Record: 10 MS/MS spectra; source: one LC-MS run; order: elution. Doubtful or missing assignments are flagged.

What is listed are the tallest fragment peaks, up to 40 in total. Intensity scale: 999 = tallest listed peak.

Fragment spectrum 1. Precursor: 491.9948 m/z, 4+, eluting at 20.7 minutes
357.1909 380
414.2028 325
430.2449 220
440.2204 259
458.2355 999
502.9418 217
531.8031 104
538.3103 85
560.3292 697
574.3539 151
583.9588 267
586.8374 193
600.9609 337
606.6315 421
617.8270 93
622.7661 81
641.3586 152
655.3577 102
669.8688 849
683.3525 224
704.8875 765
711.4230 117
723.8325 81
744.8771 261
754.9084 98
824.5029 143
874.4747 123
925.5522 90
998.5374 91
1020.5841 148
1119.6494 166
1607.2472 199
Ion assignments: no assignments
Ranking: not identified
Observed mass: 1963.950 Da

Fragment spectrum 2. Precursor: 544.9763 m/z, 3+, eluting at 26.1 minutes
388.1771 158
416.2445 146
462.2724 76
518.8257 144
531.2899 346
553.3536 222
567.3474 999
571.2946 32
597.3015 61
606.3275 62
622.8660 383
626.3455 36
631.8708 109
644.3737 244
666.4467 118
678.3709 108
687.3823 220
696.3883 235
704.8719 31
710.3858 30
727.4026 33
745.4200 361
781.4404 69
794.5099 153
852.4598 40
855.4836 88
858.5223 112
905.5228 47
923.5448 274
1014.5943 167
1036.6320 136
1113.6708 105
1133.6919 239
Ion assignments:
| m/z | ion |
|---|---|
| 553.3536 | y4 |
| 666.4467 | y5 |
| 794.5099 | y6 |
| 923.5448 | y7 |
| 462.2724 | y7^2 |
| 1036.6320 | y8 |
| 518.8257 | y8^2 |
| 1133.6919 | y9 |
| 567.3474 | y9^2 |
| 631.8708 | y10^2 |
| 696.3883 | y11^2 |
| 781.4404 | y13^2 |
| 597.3015 | b6 |
| 710.3858 | b7 |
| 905.5228 | y7-H2O |
| 622.8660 | y10-H2O^2 |
| 687.3823 | y11-H2O^2 |
Ranking:
- AGLEEPLEQIHKIR [99%]
PTMs: none
Observed mass: 1631.907 Da

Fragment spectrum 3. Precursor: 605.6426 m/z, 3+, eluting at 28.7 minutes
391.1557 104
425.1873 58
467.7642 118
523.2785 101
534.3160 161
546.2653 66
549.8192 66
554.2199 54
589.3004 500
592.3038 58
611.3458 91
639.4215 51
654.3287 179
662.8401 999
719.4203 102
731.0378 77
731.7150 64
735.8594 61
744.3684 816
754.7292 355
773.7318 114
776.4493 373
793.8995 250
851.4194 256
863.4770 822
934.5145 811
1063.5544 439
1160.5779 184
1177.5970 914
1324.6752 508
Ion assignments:
| m/z | ion |
|---|---|
| 719.4203 | y6 |
| 776.4493 | y7 |
| 863.4770 | y8 |
| 934.5145 | y9 |
| 467.7642 | y9^2 |
| 1063.5544 | y10 |
| 1177.5970 | y11 |
| 589.3004 | y11^2 |
| 1324.6752 | y12 |
| 662.8401 | y12^2 |
| 744.3684 | y13^2 |
| 793.8995 | y14^2 |
| 851.4194 | y15^2 |
| 523.2785 | y10-H2O^2 |
| 1160.5779 | y11-NH3 |
| 654.3287 | y12-NH3^2 |
| 735.8594 | y13-NH3^2 |
| 425.1873 | int(YFN) |
Ranking:
- IDVYFNEASGGKYVPR [99%]
PTMs: none
Observed mass: 1813.906 Da

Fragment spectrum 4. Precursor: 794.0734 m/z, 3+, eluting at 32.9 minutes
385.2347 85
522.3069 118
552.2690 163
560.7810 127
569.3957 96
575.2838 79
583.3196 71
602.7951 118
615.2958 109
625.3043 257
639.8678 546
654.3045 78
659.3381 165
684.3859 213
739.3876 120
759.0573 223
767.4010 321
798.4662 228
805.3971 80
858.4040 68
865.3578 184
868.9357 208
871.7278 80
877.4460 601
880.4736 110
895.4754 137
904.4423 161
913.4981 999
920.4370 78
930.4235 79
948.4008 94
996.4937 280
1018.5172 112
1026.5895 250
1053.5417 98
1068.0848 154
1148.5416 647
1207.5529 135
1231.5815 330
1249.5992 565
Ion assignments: no assignments
Ranking: no reliable match
Observed mass: 2379.198 Da

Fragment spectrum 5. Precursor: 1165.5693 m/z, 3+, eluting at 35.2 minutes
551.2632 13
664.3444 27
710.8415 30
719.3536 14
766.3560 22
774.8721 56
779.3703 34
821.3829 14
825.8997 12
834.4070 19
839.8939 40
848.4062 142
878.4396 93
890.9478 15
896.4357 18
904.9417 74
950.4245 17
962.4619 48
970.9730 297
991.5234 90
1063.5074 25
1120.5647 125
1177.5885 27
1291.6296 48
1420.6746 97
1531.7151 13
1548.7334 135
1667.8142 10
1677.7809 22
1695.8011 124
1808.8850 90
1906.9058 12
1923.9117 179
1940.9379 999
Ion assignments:
| m/z | ion |
|---|---|
| 1667.8142 | y13 |
| 834.4070 | y13^2 |
| 821.3829 | b15^2 |
| 1940.9379 | b17 |
| 970.9730 | b17^2 |
| 825.8997 | y13-NH3^2 |
| 1923.9117 | b17-NH3 |
| 962.4619 | b17-NH3^2 |
Ranking:
- LNNRSLM(ox)AVSSMFSSWIPKC(cam)LIK(ac)C(cam)FC(cam)ISS [20%]
- LNNRSLM(ox)AVSSMFSSWIPK(ac)C(cam)LIKC(cam)FC(cam)ISS [20%]
- LNNRSLMAVSSM(ox)FSSWIPK(ac)C(cam)LIKC(cam)FC(cam)ISS [20%]
Observed mass: 3493.686 Da

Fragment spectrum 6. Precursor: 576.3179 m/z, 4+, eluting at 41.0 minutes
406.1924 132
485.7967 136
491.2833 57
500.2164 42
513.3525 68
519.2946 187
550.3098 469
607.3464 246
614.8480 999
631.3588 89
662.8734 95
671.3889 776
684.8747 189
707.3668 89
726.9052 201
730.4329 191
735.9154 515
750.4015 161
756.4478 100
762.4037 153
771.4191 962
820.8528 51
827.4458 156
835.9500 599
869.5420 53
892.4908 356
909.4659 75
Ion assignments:
| m/z | ion |
|---|---|
| 485.7967 | y8^2 |
| 550.3098 | y9^2 |
| 614.8480 | y10^2 |
| 671.3889 | y11^2 |
| 735.9154 | y12^2 |
| 771.4191 | y13^2 |
| 835.9500 | y14^2 |
| 892.4908 | y15^2 |
| 406.1924 | b3 |
| 662.8734 | y11-NH3^2 |
| 726.9052 | y12-H2O^2 |
| 762.4037 | y13-H2O^2 |
| 827.4458 | y14-NH3^2 |
Ranking:
- YIELLEAEIEELNRQVGRK [99%]
PTMs: none
Observed mass: 2301.242 Da

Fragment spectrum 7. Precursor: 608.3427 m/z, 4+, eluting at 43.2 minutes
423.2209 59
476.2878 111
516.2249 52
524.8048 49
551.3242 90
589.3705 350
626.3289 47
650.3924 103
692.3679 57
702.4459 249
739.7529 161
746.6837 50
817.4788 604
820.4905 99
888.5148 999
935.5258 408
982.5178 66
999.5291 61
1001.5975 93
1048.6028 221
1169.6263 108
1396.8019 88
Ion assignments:
| m/z | ion |
|---|---|
| 423.2209 | y3 |
| 551.3242 | y4 |
| 650.3924 | y5 |
| 820.4905 | y7 |
| 935.5258 | y8 |
| 1048.6028 | y9 |
| 524.8048 | y9^2 |
| 739.7529 | y20^3 |
| 626.3289 | b12-H2O^2 |
Ranking:
- NVGIGKDHTIFSLIDGLVKFEK [90%]
PTMs: none
Observed mass: 2429.342 Da

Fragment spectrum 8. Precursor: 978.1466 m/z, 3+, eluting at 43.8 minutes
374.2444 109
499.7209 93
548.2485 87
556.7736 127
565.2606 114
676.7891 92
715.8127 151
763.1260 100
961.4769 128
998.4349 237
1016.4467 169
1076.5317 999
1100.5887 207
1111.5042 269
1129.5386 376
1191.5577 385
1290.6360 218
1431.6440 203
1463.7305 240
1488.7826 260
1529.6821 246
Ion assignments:
| m/z | ion |
|---|---|
| 374.2444 | y4 |
| 1076.5317 | y10 |
| 1191.5577 | y11 |
| 1290.6360 | y12 |
| 1016.4467 | b10 |
| 1129.5386 | b11 |
| 565.2606 | b11^2 |
| 715.8127 | b13^2 |
| 1529.6821 | b14 |
| 961.4769 | y9-H2O |
| 998.4349 | b10-H2O |
| 499.7209 | b10-H2O^2 |
| 1111.5042 | b11-H2O |
Ranking:
- ATSDHAFNATIWDVLVDPEYQGQGLGK [90%]
PTMs: none
Observed mass: 2931.418 Da

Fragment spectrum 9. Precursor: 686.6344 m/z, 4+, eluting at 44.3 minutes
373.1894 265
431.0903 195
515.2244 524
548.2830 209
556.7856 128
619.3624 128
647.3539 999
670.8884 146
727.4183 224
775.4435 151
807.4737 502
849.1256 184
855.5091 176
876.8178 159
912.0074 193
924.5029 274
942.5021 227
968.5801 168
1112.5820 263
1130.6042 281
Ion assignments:
| m/z | ion |
|---|---|
| 807.4737 | y14^2 |
| 849.1256 | y22^3 |
| 647.3539 | b5 |
| 942.5021 | b8 |
| 1130.6042 | b10 |
| 924.5029 | b8-H2O |
| 1112.5820 | b10-H2O |
| 556.7856 | b10-H2O^2 |
| 619.3624 | a5 |
| 373.1894 | int(PFQ) |
| 548.2830 | int(VERY) |
Ranking:
- VVERYPPTTSPFQIEKDIQKLLAA [60%]
Observed mass: 2742.508 Da

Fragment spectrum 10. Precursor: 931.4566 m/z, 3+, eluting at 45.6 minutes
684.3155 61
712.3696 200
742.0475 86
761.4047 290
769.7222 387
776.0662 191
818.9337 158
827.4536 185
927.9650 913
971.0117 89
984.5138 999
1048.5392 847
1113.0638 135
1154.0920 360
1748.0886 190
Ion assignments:
| m/z | ion |
|---|---|
| 927.9650 | b17^2 |
| 984.5138 | b18^2 |
| 1048.5392 | b19^2 |
| 1113.0638 | b20^2 |
Ranking:
- FRENHK(ac)DAILGNVSSGSLQEFGC(cam)GK [55%]
- (ac)-FRENHKDAILGNVSSGSLQEFGC(cam)GK [5%]
Observed mass: 2791.348 Da

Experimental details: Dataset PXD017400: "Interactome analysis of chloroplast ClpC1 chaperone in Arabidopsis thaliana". The sample originates from Arabidopsis thaliana. Experimental condition: material: rosette leaf, StrepTactin affinity eluate. Digest: trypsin. The data come from Q Exactive.